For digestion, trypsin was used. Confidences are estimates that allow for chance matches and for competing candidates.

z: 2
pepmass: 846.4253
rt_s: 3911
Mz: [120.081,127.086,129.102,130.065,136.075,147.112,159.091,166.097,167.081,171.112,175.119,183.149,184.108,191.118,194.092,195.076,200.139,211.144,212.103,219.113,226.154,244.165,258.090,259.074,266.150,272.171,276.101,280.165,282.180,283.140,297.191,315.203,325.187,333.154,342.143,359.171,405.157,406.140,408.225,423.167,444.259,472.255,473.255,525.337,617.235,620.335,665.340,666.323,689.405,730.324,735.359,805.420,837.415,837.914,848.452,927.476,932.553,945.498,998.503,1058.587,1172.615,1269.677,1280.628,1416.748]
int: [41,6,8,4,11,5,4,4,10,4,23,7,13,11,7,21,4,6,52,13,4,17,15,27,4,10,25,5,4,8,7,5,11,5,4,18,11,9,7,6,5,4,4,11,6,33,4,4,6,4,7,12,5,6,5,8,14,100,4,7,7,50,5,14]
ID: QM[Oxidation]FPNIPLDSSTAVR
Assignment confidence: firm
Could also be: none
Modified residues: oxidation on M2; Formula: C73H118N20O24S; Precursor mass error: +0.7 ppm; Share of listed intensity explained: 66%; Bonds covered: 9 of 14; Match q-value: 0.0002; Protein's organism: Salpingoeca rosetta
Peak labels: y1+ +R at 175.119 | y6+ at 620.335 | y7+ +D at 735.359 | y8+ +L at 848.452 | y9+ +P at 945.498 | y9++ at 473.255 | y10+ +I at 1058.587 | y11+ +N at 1172.615 | y12+ +P at 1269.677 | y13+ +F at 1416.748 | b2+ +QM[Oxidation] at 276.101 | b3+ +F at 423.167 | y9-H2O+ at 927.476 | b2-CH4SO+ at 212.103 | b2-H2O+ at 258.090 | b2-NH3+ at 259.074 | b3-CH4SO+ at 359.171 | b3-H2O+ at 405.157 | b3-NH3+ at 406.140 | b5-NH3+ at 617.235 | b6-NH3+ at 730.324 | prec-H2O++ at 837.415 | prec-NH3++ at 837.914 | AV internal at 171.112 | IP-CO internal at 183.149 | IP internal at 211.144 | PNI internal at 325.187 | FPNI internal at 472.255 | F immonium at 120.081